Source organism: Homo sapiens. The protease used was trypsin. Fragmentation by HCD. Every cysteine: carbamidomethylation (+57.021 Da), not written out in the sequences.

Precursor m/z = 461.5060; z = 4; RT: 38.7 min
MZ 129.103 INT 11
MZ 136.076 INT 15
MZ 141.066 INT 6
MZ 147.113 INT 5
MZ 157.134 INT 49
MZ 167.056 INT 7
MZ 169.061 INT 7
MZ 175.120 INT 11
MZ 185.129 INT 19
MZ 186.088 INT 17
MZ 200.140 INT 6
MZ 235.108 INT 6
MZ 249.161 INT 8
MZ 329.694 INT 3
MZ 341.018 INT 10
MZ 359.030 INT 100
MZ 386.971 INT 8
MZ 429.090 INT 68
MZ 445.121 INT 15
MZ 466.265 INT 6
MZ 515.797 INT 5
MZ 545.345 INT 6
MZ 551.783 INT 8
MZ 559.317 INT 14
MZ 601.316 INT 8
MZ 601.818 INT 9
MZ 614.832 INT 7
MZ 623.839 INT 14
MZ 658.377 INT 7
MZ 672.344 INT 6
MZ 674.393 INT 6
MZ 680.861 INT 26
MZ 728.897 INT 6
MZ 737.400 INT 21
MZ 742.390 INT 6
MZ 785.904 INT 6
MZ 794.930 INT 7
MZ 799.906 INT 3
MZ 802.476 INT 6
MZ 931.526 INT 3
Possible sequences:
#1 ALANLNESVEKEELKR, probability 99%
Modifications: none
Elemental formula: C78H135N23O28
Calculated monoisotopic mass: 1841.9847 Da
Mass error: +5.5 ppm
Intensity explained: 40%
Bonds covered: 11 of 15
Organism: Homo sapiens
Measured neutral mass: 1841.995 Da
Residues the ladder does not order: A1-L2, A3-N4, E13-K15
Ions assigned: a2 at 157.134, y11^2 at 680.861, y12^2 at 737.400, b2 at 185.129, y9^2 at 559.317, y10^2 at 623.839, y1 at 175.120, y10-H2O^2 at 614.832, y13-NH3^2 at 785.904, y5 at 674.393, y12-NH3^2 at 728.897, y6 at 802.476, y3-NH3^2 at 200.140, y11-NH3^2 at 672.344, y4 at 545.345, y7^2 at 466.265, y8^2 at 515.797, y7 at 931.526